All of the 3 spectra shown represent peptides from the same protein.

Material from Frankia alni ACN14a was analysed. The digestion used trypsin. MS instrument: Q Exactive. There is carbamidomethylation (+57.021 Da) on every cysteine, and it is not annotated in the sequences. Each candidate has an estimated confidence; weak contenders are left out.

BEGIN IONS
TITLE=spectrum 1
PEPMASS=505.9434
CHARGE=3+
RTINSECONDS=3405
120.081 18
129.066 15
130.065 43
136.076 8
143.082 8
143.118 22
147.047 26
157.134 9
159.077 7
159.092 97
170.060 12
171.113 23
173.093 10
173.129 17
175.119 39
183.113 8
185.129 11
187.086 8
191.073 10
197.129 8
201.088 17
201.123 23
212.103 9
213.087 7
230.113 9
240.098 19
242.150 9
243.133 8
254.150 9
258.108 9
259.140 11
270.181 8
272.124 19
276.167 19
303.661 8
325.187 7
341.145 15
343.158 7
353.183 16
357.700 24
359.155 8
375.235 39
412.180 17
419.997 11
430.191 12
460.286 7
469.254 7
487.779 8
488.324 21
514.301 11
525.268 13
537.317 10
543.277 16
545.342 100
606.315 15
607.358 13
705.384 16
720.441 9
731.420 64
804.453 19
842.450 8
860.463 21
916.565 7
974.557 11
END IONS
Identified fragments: 175.119 (y1 +R), 276.167 (y2 +T), 375.235 (y3 +V), 488.324 (y4 +L), 545.342 (y5 +G), 731.420 (y6 +W), 860.463 (y7 +E), 201.123 (b2 +LS), 543.277 (b6), 259.140 (y2-17), 357.700 (y6-17^2), 842.450 (y7-18), 183.113 (b2-18), 254.150 (b3-18), 325.187 (b4-18), 525.268 (b6-18), 173.129 (a2), 143.082 (internal AA), 143.118 (internal GL-28), 157.134 (internal AL-28), 159.077 (internal SA), 171.113 (internal GL), 173.093 (internal AE-28), 185.129 (internal AL), 201.088 (internal AE), 212.103 (internal SAA-18), 230.113 (internal SAA), 243.133 (internal LE), 270.181 (internal GLV), 272.124 (internal AAE), 359.155 (internal SAAE), 159.092 (Imm-W)
Candidate: LSAAEALEWGLVTR
Match confidence: very strong
Close rivals: -

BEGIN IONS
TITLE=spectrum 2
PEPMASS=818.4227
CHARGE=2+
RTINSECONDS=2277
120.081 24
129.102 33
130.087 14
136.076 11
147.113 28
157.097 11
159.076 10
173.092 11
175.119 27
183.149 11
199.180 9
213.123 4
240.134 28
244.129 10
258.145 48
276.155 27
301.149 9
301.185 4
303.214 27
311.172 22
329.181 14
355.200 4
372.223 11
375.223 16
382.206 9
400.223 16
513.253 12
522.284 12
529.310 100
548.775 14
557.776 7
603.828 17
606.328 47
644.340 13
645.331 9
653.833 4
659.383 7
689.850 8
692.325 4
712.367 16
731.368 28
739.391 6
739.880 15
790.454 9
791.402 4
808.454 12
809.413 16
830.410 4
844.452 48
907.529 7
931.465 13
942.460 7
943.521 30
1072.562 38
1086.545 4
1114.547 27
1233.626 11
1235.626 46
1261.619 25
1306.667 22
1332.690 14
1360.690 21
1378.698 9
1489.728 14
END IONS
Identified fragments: 147.113 (y1 +K), 276.155 (y2 +E), 375.223 (y3 +V), 603.828 (y11^2), 1378.698 (y13 +GD), 689.850 (y13^2), 739.391 (y14^2 +V), 159.076 (b2 +SA), 258.145 (b3 +V), 942.460 (b10), 1114.547 (b12 +TA), 557.776 (b12^2), 1261.619 (b13 +F), 1360.690 (b14 +V), 1489.728 (b15 +E), 129.102 (y1-18), 130.087 (y1-17), 240.134 (b3-18), 513.253 (b11-18^2), 548.775 (b12-18^2), 1086.545 (a12), 1233.626 (a13), 1332.690 (a14), 809.413 (precursor-18^2), 120.081 (Imm-F)
Candidate: SAVGDGREGITAFVEK
Match confidence: strong
Close rivals: -
Probably co-isolated: GVTAAYEVLSDPEKR (2+, m/z 817.92): 157.097 (b2), 175.119 (y1), 303.214 (y2), 329.181 (b4), 529.310 (y4), 644.340 (y5), 692.325 (b7), 731.368 (y6), 844.452 (y7), 943.521 (y8), 1072.562 (y9), 1235.626 (y10), 1306.667 (y11)

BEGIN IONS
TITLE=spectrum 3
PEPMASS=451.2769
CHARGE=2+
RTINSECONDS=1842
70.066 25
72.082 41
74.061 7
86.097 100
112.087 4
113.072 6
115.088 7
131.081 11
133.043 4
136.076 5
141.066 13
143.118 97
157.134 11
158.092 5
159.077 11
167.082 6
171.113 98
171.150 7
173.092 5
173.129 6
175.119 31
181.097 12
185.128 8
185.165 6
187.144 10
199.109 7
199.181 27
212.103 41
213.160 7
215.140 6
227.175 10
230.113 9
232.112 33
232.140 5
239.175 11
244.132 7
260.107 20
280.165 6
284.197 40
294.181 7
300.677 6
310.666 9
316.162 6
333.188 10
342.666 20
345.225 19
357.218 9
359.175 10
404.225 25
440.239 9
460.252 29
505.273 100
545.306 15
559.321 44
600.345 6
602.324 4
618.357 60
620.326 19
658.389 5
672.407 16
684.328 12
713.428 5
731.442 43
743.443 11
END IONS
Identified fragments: 175.119 (y1 +R), 232.140 (y2 +G), 333.188 (y3 +T), 404.225 (y4 +A), 505.273 (y5 +T), 618.357 (y6 +L), 731.442 (y7 +L), 171.113 (b2 +AV), 284.197 (b3 +L), 158.092 (y1-17), 316.162 (y3-17), 244.132 (y5-18^2), 600.345 (y6-18), 300.677 (y6-18^2), 713.428 (y7-18), 357.218 (y7-18^2), 143.118 (a2), 131.081 (internal TG-28), 141.066 (internal TG-18), 159.077 (internal TG), 173.092 (internal TA), 185.165 (internal VL-28), 187.144 (internal LT-28), 199.181 (internal LL-28), 212.103 (internal ATG-18), 213.160 (internal VL), 215.140 (internal LT), 227.175 (internal LL), 230.113 (internal ATG), 72.082 (Imm-V), 74.061 (Imm-T), 86.097 (Imm-L/I), 112.087 (Imm-R-17)
Candidate: AVLLTATGR
Match confidence: very strong
Close rivals: -

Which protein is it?
Acyl-CoA hydratase (FRAAL0396, Q0RTM7).

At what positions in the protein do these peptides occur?
AVLLTATGR (53-61), LSAAEALEWGLVTR (172-185), SAVGDGREGITAFVEK (240-255).

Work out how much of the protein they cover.
Coverage: 39 of 261 residues, 15%.